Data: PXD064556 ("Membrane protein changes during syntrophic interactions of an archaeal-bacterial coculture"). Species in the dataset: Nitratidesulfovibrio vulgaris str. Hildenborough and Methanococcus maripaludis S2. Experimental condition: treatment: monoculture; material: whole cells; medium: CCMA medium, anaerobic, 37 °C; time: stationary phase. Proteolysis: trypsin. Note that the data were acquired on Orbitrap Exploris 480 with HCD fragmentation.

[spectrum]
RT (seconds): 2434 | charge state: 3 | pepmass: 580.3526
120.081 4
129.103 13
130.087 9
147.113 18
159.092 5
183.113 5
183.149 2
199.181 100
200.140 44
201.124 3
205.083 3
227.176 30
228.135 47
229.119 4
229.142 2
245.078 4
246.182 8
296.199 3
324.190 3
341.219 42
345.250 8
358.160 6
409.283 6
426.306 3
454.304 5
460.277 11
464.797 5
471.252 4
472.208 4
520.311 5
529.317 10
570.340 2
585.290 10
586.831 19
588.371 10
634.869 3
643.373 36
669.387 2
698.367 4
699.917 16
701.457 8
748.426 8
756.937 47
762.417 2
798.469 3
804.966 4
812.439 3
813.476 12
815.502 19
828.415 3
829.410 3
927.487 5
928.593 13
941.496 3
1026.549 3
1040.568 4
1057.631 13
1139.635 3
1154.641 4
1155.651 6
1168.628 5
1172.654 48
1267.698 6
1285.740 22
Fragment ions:
a2: 199.18
y10: 1172.65
y13²⁺: 756.94
int. IN: 228.14
int. IN-CO: 200.14
b3: 341.22
y11²⁺: 643.37
b2: 227.18
y11: 1285.74
y10²⁺: 586.83
y7: 815.50
y1: 147.11
y12²⁺: 699.92
y8: 928.59
y1-H2O: 129.10
y9: 1057.63
y14²⁺: 813.48
y4: 460.28
y5: 588.37
y9²⁺: 529.32
y1-NH3: 130.09
y6: 701.46
y13-NH3²⁺: 748.43
y2: 246.18
y3: 345.25
int. IDE: 358.16
y10-H2O+i: 1155.65
b4: 454.30
y8²⁺: 464.80
y9-H2O²⁺: 520.31
int. DE: 245.08
y10-H2O: 1154.64
y14-NH3²⁺: 804.97
int. ID: 229.12
int. DELN: 472.21
int. ID-CO: 201.12
b3-NH3: 324.19
a4: 426.31
y7-NH3: 798.47
Suggested sequence: IINLIDELNLKDVVK
Confidence in the match: 99%
Next best: none
Mods: none | Calculated mass: 1738.0240 Da | Intensity explained: 88% | Cleavages seen: 14 of 14 | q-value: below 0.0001 | Source protein: Glycosyl transferase, group 1 (MMP0356, Q6M0B5) | Protein positions: 266-280